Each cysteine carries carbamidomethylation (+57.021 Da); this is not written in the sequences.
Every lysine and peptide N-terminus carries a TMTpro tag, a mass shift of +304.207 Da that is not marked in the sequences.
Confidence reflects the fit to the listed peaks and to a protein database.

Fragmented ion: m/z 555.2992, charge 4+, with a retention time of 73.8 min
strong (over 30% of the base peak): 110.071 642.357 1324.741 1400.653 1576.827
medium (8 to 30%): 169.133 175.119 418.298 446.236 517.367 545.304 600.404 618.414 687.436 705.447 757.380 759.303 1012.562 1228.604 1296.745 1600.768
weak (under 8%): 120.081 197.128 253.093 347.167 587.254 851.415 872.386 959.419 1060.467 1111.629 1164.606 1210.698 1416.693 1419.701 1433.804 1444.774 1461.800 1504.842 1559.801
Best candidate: LVTSIGDVVNHDPVVGDR with a sodium ion in place of a proton (+21.982 Da) (unlocalised)
Confidence in the match: 90%
Organism: Rattus norvegicus
Neutral mass: 2217.168 Da
Ions assigned:
m/z 110.071: immonium H
m/z 169.133: int PV-CO
m/z 175.119: y1
m/z 197.128: int PV
m/z 253.093: int HD
m/z 347.167: y3
m/z 418.298: b1
m/z 446.236: y4
m/z 517.367: b2
m/z 545.304: y5
m/z 600.404: b3-H2O
m/z 618.414: b3
m/z 642.357: y6
m/z 687.436: b4-H2O
m/z 705.447: b4
m/z 757.380: y7
m/z 851.415: y16²⁺
m/z 1012.562: b7
m/z 1111.629: b8
m/z 1210.698: b9
m/z 1296.745: a10
m/z 1324.741: b10
m/z 1400.653: y13
m/z 1433.804: a11
m/z 1444.774: b11-NH3
m/z 1461.800: b11
m/z 1559.801: b12-NH3
m/z 1576.827: b12
m/z 1600.768: y15

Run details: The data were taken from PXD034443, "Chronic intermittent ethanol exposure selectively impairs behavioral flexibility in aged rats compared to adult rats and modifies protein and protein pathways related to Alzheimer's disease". Sample from Rattus norvegicus. Sample details: material: hippocampus; time: aged (70 weeks old at start); tmt mix: ethanol gavage and water gavage rats; fraction: 1. The digest was prepared with trypsin. Analysis was carried out on Q Exactive HF.